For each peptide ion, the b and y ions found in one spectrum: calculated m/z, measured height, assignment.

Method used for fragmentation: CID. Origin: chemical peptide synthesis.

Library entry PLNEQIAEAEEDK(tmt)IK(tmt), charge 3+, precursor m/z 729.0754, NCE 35
• 211.1441 → 1 [b2]
• 325.1870 → 6 [b3]
• 376.2757 → 13 [y1]
• 423.8125 → 23 [y3++]
• 454.2296 → 7 [b4]
• 481.3260 → 6 [y4++]
• 489.3598 → 6 [y2]
• 545.8472 → 4 [y5++]
• 582.2882 → 10 [b5]
• 610.3685 → 17 [y6++]
• 645.8871 → 37 [y7++]
• 695.3723 → 11 [b6]
• 710.4084 → 30 [y8++]
• 745.9269 → 100 [y9++]
• 766.4094 → 3 [b7]
• 802.4690 → 58 [y10++]
• 846.6177 → 4 [y3]
• 848.9332 → 3 [b13++]
• 866.4983 → 32 [y11++]
• 895.4520 → 2 [b8]
• 905.4752 → 4 [b14++]
• 931.0196 → 23 [y12++]
• 961.6447 → 2 [y4]
• 966.4891 → 2 [b9]
• 988.0410 → 58 [y13++]
• 1044.5831 → 5 [y14++]

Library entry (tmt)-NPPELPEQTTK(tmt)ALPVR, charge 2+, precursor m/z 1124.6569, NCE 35
• 344.2131 → 6 [b1]
• 371.2401 → 1 [y3]
• 441.2659 → 1 [b2]
• 555.3613 → 1 [y5]
• 667.3613 → 8 [b4]
• 734.9379 → 4 [y11++]
• 780.4453 → 6 [b5]
• 791.4799 → 4 [y12++]
• 847.4799 → 3 [b11++]
• 856.0012 → 2 [y13++]
• 882.9985 → 2 [b12++]
• 904.5276 → 7 [y14++]
• 912.6192 → 1 [y6]
• 939.5405 → 3 [b13++]
• 953.0540 → 100 [y15++]
• 1006.5406 → 3 [b7]
• 1013.6669 → 2 [y7]
• 1037.6011 → 2 [b15++]
• 1242.7732 → 5 [y9]
• 1371.8157 → 1 [y10]
• 1468.8685 → 25 [y11]
• 1581.9525 → 8 [y12]
• 1693.9525 → 1 [b11]
• 1710.9951 → 2 [y13]
• 1808.0480 → 4 [y14]
• 1878.0737 → 2 [b13]
• 1905.1007 → 17 [y15]

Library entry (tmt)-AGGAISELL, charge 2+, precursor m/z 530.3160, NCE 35
• 245.1860 → 16 [y2]
• 415.2502 → 4 [b3]
• 461.2606 → 8 [y4]
• 486.2874 → 8 [b4]
• 599.3714 → 20 [b5]
• 686.4034 → 8 [b6]
• 815.4460 → 100 [b7]
• 928.5301 → 12 [b8]

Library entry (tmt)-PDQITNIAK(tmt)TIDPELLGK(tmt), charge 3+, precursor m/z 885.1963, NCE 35
• 376.2757 → 60 [y1]
• 433.2972 → 72 [y2]
• 442.2499 → 100 [b2]
• 443.2840 → 19 [y6++]
• 500.7975 → 4 [y7++]
• 546.3813 → 37 [y3]
• 557.3395 → 2 [y8++]
• 570.3085 → 37 [b3]
• 607.8633 → 2 [y9++]
• 659.4653 → 68 [y4]
• 683.3926 → 32 [b4]
• 720.4348 → 82 [b9++]
• 770.9586 → 77 [b10++]
• 784.4402 → 23 [b5]
• 786.4922 → 42 [y10++]
• 788.5079 → 19 [y5]
• 822.0108 → 28 [y11++]
• 827.5006 → 86 [b11++]
• 885.0141 → 4 [b12++]
• 898.4832 → 26 [b6]
• 933.5405 → 5 [b13++]
• 935.5743 → 11 [y13++]
• 986.0981 → 25 [y14++]
• 998.0618 → 40 [b14++]
• 1000.5876 → 49 [y7]
• 1011.5672 → 30 [b7]
• 1042.6401 → 11 [y15++]
• 1054.6038 → 26 [b15++]
• 1082.6044 → 25 [b8]
• 1106.6694 → 74 [y16++]
• 1111.1459 → 26 [b16++]
• 1113.6716 → 14 [y8]
• 1139.6566 → 18 [b17++]
• 1164.1830 → 18 [y17++]
• 1214.7194 → 21 [y9]
• 1439.8622 → 4 [b9]
• 1540.9099 → 12 [b10]
• 1571.9773 → 4 [y10]
• 1769.0209 → 7 [b12]

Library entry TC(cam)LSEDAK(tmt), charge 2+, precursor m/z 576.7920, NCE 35
• 262.0856 → 26 [b2]
• 346.1948 → 3 [y4++]
• 375.1697 → 35 [b3]
• 376.2757 → 88 [y1]
• 446.2529 → 18 [y6++]
• 447.3128 → 47 [y2]
• 462.2017 → 32 [b4]
• 526.2682 → 9 [y7++]
• 562.3398 → 79 [y3]
• 591.2443 → 9 [b5]
• 691.3824 → 59 [y4]
• 706.2712 → 29 [b6]
• 777.3083 → 24 [b7]
• 778.4144 → 100 [y5]
• 891.4985 → 41 [y6]

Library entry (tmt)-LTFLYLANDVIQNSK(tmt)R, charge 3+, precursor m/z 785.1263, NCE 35
• 343.2543 → 16 [b1]
• 431.2588 → 4 [y5++]
• 444.3019 → 13 [b2]
• 487.8009 → 16 [y6++]
• 537.3351 → 100 [y7++]
• 591.3704 → 29 [b3]
• 594.8485 → 3 [y8++]
• 651.8700 → 5 [y9++]
• 687.3885 → 9 [y10++]
• 704.4544 → 23 [b4]
• 733.4518 → 12 [y4]
• 743.9306 → 31 [y11++]
• 825.4623 → 22 [y12++]
• 861.5104 → 14 [y5]
• 867.5178 → 40 [b5]
• 882.0043 → 20 [y13++]
• 955.5385 → 45 [y14++]
• 974.5944 → 11 [y6]
• 980.6018 → 38 [b6]
• 1006.0623 → 46 [y15++]
• 1090.1300 → 24 [b15++]
• 1188.6898 → 2 [y8]
• 1280.7089 → 31 [b9]
• 1373.7699 → 10 [y10]
• 1379.7772 → 11 [b10]
• 1649.9172 → 3 [y12]

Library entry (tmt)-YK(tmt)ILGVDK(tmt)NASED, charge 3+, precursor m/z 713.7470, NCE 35
• 375.7494 → 18 [b2++]
• 393.2336 → 3 [b1]
• 432.2914 → 36 [b3++]
• 488.8334 → 40 [b4++]
• 517.3442 → 29 [b5++]
• 535.1995 → 1 [y5]
• 553.7800 → 4 [y8++]
• 566.8784 → 19 [b6++]
• 582.2907 → 3 [y9++]
• 624.3918 → 100 [b7++]
• 638.8328 → 3 [y10++]
• 695.3748 → 9 [y11++]
• 750.4915 → 3 [b2]
• 803.0208 → 10 [b8++]
• 860.0422 → 11 [b9++]
• 863.5755 → 6 [b3]
• 874.0037 → 14 [y12++]
• 892.4573 → 36 [y6]
• 895.5608 → 8 [b10++]
• 939.0768 → 6 [b11++]
• 976.6595 → 7 [b4]
• 1003.5981 → 1 [b12++]
• 1007.4843 → 14 [y7]
• 1033.6810 → 3 [b5]
• 1106.5527 → 4 [y8]
• 1132.7494 → 2 [b6]
• 1163.5742 → 17 [y9]
• 1247.7764 → 4 [b7]
• 1276.6582 → 8 [y10]
• 1389.7423 → 2 [y11]

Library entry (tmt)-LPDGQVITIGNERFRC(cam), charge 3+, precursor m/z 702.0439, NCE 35
• 319.6632 → 8 [y4++]
• 335.1496 → 1 [y2]
• 343.2543 → 21 [b1]
• 469.7167 → 2 [y7++]
• 482.2180 → 3 [y3]
• 526.2587 → 2 [y8++]
• 555.3340 → 26 [b3]
• 576.7826 → 2 [y9++]
• 612.3555 → 2 [b4]
• 633.3246 → 2 [y10++]
• 638.3192 → 3 [y4]
• 682.8588 → 5 [y11++]
• 740.4140 → 21 [b5]
• 767.3617 → 8 [y5]
• 775.3988 → 97 [y13++]
• 811.9568 → 3 [b13++]
• 832.9123 → 2 [y14++]
• 839.4824 → 17 [b6]
• 881.4047 → 100 [y6]
• 885.4910 → 4 [b14++]
• 938.4261 → 10 [y7]
• 952.5665 → 4 [b7]
• 1053.6141 → 3 [b8]
• 1466.8052 → 2 [b12]

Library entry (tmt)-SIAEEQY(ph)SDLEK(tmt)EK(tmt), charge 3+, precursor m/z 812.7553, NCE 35
• 317.2022 → 9 [b1]
• 376.2757 → 19 [y1]
• 430.2863 → 13 [b2]
• 431.7917 → 28 [y3++]
• 496.3130 → 10 [y4++]
• 501.3234 → 14 [b3]
• 505.3183 → 11 [y2]
• 552.8551 → 100 [y5++]
• 610.3685 → 7 [y6++]
• 630.3660 → 23 [b4]
• 653.8846 → 10 [y7++]
• 759.4086 → 20 [b5]
• 775.3994 → 9 [y8++]
• 839.4287 → 2 [y9++]
• 862.5762 → 8 [y3]
• 887.4672 → 12 [b6]
• 903.9500 → 2 [y10++]
• 966.4738 → 14 [b12++]
• 968.4713 → 7 [y11++]
• 991.6188 → 11 [y4]
• 1003.9898 → 34 [y12++]
• 1030.9951 → 28 [b13++]
• 1060.5319 → 15 [y13++]
• 1104.7029 → 22 [y5]
• 1130.4968 → 15 [b7]
• 1217.5288 → 2 [b8]
• 1219.7299 → 2 [y6]
• 1306.7618 → 3 [y7]
• 1332.5558 → 35 [b9]
• 1445.6399 → 2 [b10]
• 1574.6825 → 6 [b11]

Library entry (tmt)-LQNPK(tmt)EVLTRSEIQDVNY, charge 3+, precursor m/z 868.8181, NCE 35
• 343.2543 → 4 [b1]
• 520.3369 → 4 [b5++]
• 584.8582 → 17 [b6++]
• 585.3558 → 17 [b3]
• 634.3923 → 13 [b7++]
• 690.9344 → 9 [b8++]
• 741.4583 → 9 [b9++]
• 819.5088 → 9 [b10++]
• 927.5461 → 35 [b12++]
• 984.0881 → 17 [b13++]
• 1010.5493 → 13 [y15++]
• 1039.6664 → 4 [b5]
• 1048.1174 → 30 [b14++]
• 1067.5707 → 4 [y16++]
• 1105.6309 → 100 [b15++]
• 1123.5378 → 4 [y9]
• 1131.6000 → 4 [y17++]
• 1155.1650 → 61 [b16++]
• 1212.1865 → 22 [b17++]
• 1224.5854 → 35 [y10]
• 1436.7380 → 4 [y12]

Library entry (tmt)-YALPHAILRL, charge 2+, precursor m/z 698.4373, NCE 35
• 288.2030 → 3 [y2]
• 393.2336 → 22 [b1]
• 401.2871 → 3 [y3]
• 406.2368 → 29 [b5++]
• 441.7554 → 54 [b6++]
• 464.2707 → 50 [b2]
• 498.2974 → 18 [b7++]
• 502.3242 → 1 [y9++]
• 514.3712 → 6 [y4]
• 554.8395 → 16 [b8++]
• 577.3547 → 70 [b3]
• 585.4083 → 68 [y5]
• 632.8900 → 43 [b9++]
• 674.4075 → 6 [b4]
• 722.4672 → 4 [y6]
• 811.4664 → 15 [b5]
• 819.5200 → 100 [y7]
• 882.5035 → 10 [b6]
• 932.6040 → 23 [y8]
• 995.5876 → 8 [b7]
• 1003.6411 → 30 [y9]
• 1108.6716 → 6 [b8]